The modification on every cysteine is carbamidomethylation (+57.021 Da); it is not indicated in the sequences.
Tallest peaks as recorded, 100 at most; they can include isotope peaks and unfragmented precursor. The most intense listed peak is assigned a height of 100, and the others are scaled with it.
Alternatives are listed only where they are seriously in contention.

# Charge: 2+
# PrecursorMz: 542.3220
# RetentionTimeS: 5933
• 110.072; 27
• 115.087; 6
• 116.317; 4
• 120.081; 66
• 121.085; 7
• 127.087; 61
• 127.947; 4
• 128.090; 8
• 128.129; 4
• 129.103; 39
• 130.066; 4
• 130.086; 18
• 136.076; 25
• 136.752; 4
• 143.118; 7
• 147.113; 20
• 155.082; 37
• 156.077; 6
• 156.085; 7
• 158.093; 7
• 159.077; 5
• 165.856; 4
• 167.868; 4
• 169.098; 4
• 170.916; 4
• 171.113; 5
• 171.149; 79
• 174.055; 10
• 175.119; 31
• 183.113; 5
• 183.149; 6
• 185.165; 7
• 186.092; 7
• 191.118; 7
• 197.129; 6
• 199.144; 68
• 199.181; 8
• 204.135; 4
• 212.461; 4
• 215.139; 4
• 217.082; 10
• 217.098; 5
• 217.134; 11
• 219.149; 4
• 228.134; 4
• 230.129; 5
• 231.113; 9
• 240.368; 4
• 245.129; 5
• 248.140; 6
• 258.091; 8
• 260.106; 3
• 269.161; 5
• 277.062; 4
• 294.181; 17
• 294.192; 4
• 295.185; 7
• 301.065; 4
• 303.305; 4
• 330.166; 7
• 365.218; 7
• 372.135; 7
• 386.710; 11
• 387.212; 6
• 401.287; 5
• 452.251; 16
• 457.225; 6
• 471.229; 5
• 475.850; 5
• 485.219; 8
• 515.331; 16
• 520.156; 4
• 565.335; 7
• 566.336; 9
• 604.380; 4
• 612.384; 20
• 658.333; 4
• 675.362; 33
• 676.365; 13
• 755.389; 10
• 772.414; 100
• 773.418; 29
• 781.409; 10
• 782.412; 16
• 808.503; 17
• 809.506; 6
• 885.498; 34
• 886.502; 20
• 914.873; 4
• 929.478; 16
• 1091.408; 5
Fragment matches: 175.119 -> y1 | 401.287 -> y3 | 515.331 -> y4 | 675.362 -> y5 | 772.414 -> y6 | 386.710 -> y6^2+ | 885.498 -> y7 | 199.144 -> b2 | 158.093 -> y1-NH3 | 658.333 -> y5-NH3 | 755.389 -> y6-NH3 | 171.149 -> a2 | 372.135 -> PCN internal | 485.219 -> LPCN internal | 387.212 -> y6^2+ M+1 | 676.365 -> y5 M+1 | 773.418 -> y6 M+1 | 886.502 -> y7 M+1
Shortlist:
* VVLPCNLLR (confidence 0.99)
Modified residues: only the fixed ones
Precursor error: +2.2 ppm
Intensity explained: 40%
Backbone bonds with an ion: 6 of 8
Protein: DNA-directed RNA polymerase II subunit RPB1 (Polr2a, P08775)
Protein positions: 977-985
Taxon: Mus musculus
Measured neutral mass: 1082.629 Da
Probable co-eluting peptide: GPFSEISAFK (2+), giving 147.113 -> y1 | 155.082 -> b2 | 294.181 -> y2 | 365.218 -> y3 | 452.251 -> y4 | 565.335 -> y5 | 781.409 -> y7

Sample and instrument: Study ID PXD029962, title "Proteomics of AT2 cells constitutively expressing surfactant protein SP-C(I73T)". The sample is from Mus musculus. Sample conditions: strain: C57BL/6J; material: isolated lung alveolar type 2 cells; genotype: wild type (WT/CreERT). The digesting enzyme was trypsin. The instrument in this experiment was Q Exactive HF; ions were fragmented by HCD.